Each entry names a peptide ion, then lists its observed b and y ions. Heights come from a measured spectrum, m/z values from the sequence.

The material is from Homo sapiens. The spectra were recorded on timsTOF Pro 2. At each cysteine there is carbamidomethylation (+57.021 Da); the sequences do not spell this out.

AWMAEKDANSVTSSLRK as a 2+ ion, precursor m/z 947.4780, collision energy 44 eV
258.124   0.87 "b2";
460.201   0.89 "b4";
589.244   0.09 "b5";
832.366   0.75 "b7";
877.510   0.81 "y8";
903.403   1.00 "b8";
991.553   0.66 "y9";
1104.478   0.63 "b10";
1177.617   0.72 "y11";
1305.712   0.26 "y12";
1505.792   0.96 "y14"

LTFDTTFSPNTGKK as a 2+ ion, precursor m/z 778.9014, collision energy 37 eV
215.139   0.48 "b2";
332.229   0.37 "y3";
362.207   0.22 "b3";
433.277   0.37 "y4";
477.234   0.48 "b4";
547.320   0.28 "y5";
578.282   0.52 "b5";
644.373   0.86 "y6";
679.330   0.31 "b6";
731.405   0.96 "y7";
826.398   0.35 "b7";
878.473   0.54 "y8";
913.430   0.42 "b8";
979.521   1.00 "y9";
1080.568   0.37 "y10";
1124.526   0.22 "b10";
1195.595   0.26 "y11";
1225.573   0.11 "b11";
1282.595   0.31 "b12";
1342.664   0.11 "y12"

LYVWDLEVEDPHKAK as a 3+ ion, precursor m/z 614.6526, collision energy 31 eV
277.155   0.97 "b2";
290.682   0.73 "y5++";
580.357   0.41 "y5";
640.828   0.82 "y11++";
677.329   0.61 "b5";
695.383   0.36 "y6";
733.867   0.26 "y12++";
783.402   1.00 "y13++";
824.426   0.38 "y7";
864.933   0.70 "y14++";
923.495   0.64 "y8";
1052.537   0.56 "y9"

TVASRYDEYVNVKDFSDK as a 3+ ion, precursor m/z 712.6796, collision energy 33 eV
262.140   0.45 "y2";
349.172   0.53 "y3";
370.185   0.52 "y6++";
419.719   0.70 "y7++";
476.740   0.31 "y8++";
496.240   1.00 "y4";
526.275   0.48 "y9++";
543.249   0.92 "b9++";
592.783   0.51 "b10++";
607.806   0.47 "y10++";
611.267   0.09 "y5";
649.804   0.20 "b11++";
672.328   0.43 "y11++";
739.362   0.43 "y6";
793.384   0.34 "b7";
820.899   0.24 "b14++";
838.430   0.26 "y7";
894.434   0.32 "b15++";
922.427   0.47 "b8";
932.939   0.33 "y15++";
952.473   0.62 "y8";
968.458   0.74 "y16++";
995.463   0.64 "b17++";
1017.992   0.36 "y17++";
1051.542   0.25 "y9";
1085.490   0.17 "b9";
1184.558   0.25 "b10";
1298.601   0.26 "b11";
1343.648   0.17 "y11";
1397.670   0.15 "b12"